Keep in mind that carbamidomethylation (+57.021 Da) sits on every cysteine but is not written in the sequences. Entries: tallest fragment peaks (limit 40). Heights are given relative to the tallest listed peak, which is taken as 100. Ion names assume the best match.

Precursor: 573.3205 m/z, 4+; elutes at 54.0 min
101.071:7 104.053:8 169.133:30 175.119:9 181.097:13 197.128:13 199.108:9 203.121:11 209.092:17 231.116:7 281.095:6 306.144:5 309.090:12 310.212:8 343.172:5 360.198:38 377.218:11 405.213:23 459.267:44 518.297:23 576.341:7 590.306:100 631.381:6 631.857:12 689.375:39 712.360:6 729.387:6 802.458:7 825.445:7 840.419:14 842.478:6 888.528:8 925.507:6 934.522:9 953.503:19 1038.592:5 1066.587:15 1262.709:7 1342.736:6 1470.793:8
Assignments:
ion	m/z
imm(Q)	101.071
imm(M)	104.053
int PV-28	169.133
y1	175.119
int PV	197.128
a2	199.108
int VM-28	203.121
b2-18	209.092
int VM	231.116
b3-18	306.144
int PVL	310.212
y3-17	343.172
y3	360.198
b4-18	405.213
y4	459.267
b5-18	518.297
y5	590.306
b6-18	631.381
y6	689.375
y7	802.458
b8-18	888.528
y16^2	934.522
b12-18	1342.736
b13-18	1470.793
Rank 1: EPPVLITRPLEDQLVMVGQR - 90%
Modified residues: none
Explained intensity: 74%
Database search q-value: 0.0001
Protein match: Myosin-binding protein C, cardiac-type (MYBPC3, Q14896)
Residues: 451-470
Organism: Homo sapiens
Precursor neutral mass: 2289.253 Da

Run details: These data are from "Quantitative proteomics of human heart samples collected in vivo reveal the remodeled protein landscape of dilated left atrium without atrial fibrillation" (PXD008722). Sample species: Homo sapiens. Sample details: material: right atrium biopsy; clinical group: mitral valve regurgitation; fraction: 4. Protease: trypsin. Instrument: Q Exactive, HCD.